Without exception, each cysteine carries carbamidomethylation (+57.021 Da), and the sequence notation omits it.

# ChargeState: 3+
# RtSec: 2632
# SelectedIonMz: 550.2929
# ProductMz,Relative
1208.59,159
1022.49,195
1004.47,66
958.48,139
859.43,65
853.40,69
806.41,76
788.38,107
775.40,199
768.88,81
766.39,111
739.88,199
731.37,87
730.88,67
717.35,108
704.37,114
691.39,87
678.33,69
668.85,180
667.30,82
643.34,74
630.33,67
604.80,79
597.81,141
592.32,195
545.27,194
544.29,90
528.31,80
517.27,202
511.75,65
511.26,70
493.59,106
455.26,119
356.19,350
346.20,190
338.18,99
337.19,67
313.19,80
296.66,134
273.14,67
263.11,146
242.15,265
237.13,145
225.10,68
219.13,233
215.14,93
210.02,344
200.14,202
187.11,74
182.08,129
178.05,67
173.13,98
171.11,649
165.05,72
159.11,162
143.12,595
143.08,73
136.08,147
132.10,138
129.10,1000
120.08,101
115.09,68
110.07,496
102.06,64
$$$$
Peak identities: 132.10 = y_1 +L, 219.13 = y_2 +S, 356.19 = y_3 +H, 455.26 = y_4 +V, 592.32 = y_5 +H, 296.66 = y_5++, 691.39 = y_6 +V, 346.20 = y_6++, 806.41 = y_7 +D, 1022.49 = y_9 +SE, 511.75 = y_9++, 1208.59 = y_11 +SV, 604.80 = y_11++, 668.85 = y_12++ +K, 704.37 = y_13++ +A, 739.88 = y_14++ +A, 493.59 = y_14+++, 775.40 = y_15++ +A, 517.27 = y_15+++, 171.11 = b_2 +VA, 242.15 = b_3 +A, 313.19 = b_4 +A, 528.31 = b_6 +KS, 958.48 = b_10, 597.81 = b_12++ +VH, 338.18 = y_3-H2O, 337.19 = y_6-H2O++, 1004.47 = y_9-H2O, 730.88 = y_14-H2O++, 731.37 = y_14-NH3++, 766.39 = y_15-H2O++, 143.12 = a_2, 544.29 = p-H2O+++, 115.09 = int(AA-CO), 143.08 = int(AA), 159.11 = int(SV-CO), 187.11 = int(SV), 200.14 = int(AK), 225.10 = int(HS), 237.13 = int(VH), 102.06 = imm(E), 110.07 = imm(H)
Leading candidate: VAAAKSVSEDVHVHSL
ID confidence: 99%
Alternatives: none found
Elemental formula: C71H117N21O24; Theoretical neutral mass: 1647.8580 Da; Error: -0.7 ppm; Matched intensity: 68%; Bonds covered: 14 of 15; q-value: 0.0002; Protein: Acyl-coenzyme A thioesterase 8 (ACOT8, O14734); Organism: Homo sapiens

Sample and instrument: Material from Homo sapiens was analysed. Sample details: material: prefrontal cortex, sarkosyl-insoluble filament extract; clinical group: FTLD-TDP type C; extract: sarkosyl-insoluble, chymotrypsin digest; fraction: 2. Digestion of the proteins employed chymotrypsin. Fragment spectra were generated by HCD and measured on Q Exactive Plus.